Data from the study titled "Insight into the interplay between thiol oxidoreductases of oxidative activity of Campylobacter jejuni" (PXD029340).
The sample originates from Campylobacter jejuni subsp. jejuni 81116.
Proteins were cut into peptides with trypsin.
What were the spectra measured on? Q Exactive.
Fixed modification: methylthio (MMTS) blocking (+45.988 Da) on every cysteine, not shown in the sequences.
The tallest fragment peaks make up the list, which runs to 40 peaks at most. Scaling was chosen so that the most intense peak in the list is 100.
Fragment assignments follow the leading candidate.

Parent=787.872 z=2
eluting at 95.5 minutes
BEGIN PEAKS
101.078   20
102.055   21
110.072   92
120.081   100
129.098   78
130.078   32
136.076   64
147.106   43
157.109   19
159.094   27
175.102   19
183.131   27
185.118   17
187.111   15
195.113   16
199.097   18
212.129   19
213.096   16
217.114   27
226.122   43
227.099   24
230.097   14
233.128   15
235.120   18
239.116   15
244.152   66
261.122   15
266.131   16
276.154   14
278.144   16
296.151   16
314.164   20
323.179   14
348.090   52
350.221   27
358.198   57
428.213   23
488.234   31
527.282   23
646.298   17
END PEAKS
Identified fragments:
- 276.154: y2
- 488.234: y4
- 646.298: y6
- 102.055: immonium E
- 120.081: immonium F
- 136.076: immonium Y
Candidate: TGFYM(ox)SLIGTPDEK
Est. probability: 60%
Also possible: none
Precursor neutral mass: 1573.729 Da